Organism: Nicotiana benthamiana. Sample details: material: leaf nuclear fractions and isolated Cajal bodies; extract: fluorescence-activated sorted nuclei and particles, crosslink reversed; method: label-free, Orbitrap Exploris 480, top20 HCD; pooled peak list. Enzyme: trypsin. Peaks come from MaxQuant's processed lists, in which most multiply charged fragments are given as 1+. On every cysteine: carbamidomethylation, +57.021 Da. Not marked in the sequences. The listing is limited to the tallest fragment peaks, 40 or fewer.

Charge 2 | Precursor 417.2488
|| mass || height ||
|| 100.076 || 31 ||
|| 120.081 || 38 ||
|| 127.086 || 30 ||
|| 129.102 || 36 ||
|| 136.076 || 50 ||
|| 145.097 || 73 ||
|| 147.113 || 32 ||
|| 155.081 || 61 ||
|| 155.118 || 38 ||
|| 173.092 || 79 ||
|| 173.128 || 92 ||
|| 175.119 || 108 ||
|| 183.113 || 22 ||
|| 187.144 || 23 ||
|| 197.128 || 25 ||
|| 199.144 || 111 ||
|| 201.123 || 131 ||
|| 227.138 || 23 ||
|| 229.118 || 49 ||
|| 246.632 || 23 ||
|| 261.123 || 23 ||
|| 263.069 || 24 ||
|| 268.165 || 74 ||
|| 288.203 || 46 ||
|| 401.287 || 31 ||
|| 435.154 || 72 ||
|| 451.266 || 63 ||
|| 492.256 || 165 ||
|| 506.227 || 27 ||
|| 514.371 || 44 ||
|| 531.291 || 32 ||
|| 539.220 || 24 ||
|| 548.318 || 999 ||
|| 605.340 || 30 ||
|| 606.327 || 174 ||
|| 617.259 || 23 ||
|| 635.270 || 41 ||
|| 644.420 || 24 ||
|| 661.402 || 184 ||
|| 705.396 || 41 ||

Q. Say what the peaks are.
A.
m/z 175.119: y1
m/z 288.203: y2
m/z 451.266: y3
m/z 548.318: y4
m/z 661.402: y5
m/z 173.092: b2
m/z 531.291: y4-NH3
m/z 155.081: b2-H2O
m/z 268.165: b3-H2O
m/z 145.097: a2
m/z 261.123: int. PY
m/z 136.076: Imm-Y

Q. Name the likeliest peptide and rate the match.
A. ATLPYIR (prob. 0.98)

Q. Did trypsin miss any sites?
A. Missed sites: 0.

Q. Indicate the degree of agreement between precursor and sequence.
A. m/z calculated: 417.2476. Resulting error: +2.8 ppm.